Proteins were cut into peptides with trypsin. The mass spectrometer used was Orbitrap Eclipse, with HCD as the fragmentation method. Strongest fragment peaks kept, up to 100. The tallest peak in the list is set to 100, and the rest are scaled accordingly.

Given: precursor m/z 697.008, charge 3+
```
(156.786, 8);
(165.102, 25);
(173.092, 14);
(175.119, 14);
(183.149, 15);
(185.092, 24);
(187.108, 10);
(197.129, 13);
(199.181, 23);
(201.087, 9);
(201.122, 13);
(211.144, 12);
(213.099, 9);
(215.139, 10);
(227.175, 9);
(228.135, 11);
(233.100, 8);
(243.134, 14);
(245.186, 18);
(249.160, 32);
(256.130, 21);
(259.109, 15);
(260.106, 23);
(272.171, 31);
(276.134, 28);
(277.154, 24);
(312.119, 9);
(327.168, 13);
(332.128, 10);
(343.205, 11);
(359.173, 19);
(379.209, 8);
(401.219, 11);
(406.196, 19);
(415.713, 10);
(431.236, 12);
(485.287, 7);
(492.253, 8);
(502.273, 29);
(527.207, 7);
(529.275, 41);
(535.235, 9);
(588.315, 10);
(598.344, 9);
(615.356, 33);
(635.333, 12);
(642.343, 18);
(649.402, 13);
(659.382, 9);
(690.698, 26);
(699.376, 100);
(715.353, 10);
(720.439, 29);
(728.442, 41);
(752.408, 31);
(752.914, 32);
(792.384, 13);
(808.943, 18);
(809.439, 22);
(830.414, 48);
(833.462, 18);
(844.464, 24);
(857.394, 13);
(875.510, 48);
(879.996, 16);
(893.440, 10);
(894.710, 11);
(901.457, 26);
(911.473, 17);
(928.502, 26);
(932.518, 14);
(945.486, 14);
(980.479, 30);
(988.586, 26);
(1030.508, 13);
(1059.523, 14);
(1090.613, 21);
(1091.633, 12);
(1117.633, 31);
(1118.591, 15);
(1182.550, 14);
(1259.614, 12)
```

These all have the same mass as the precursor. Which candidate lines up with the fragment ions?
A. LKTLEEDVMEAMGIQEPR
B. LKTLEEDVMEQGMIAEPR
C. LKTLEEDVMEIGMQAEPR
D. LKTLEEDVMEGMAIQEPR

LKTLEEDVMEAMGIQEPR, labeled A.

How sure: high, 90%
Ion assignments: 175.119 = y1, 272.171 = y2, 401.219 = y3, 529.275 = y4, 699.376 = y6, 830.414 = y7, 415.713 = y7 2+, 901.457 = y8, 1030.508 = y9, 928.502 = b8, 1059.523 = b9, 1259.614 = b11, 256.130 = y4-H2O 2+, 911.473 = b8-NH3, 715.353 = b13-H2O 2+, 260.106 = internal AMG, 332.128 = internal MEA
Probable second peptide in the scan: YLELFLLAQQR [z=2] - 277.154 = b2, 406.196 = b3, 431.236 = y3, 502.273 = y4, 615.356 = y5, 728.442 = y6, 875.510 = y7, 1117.633 = y9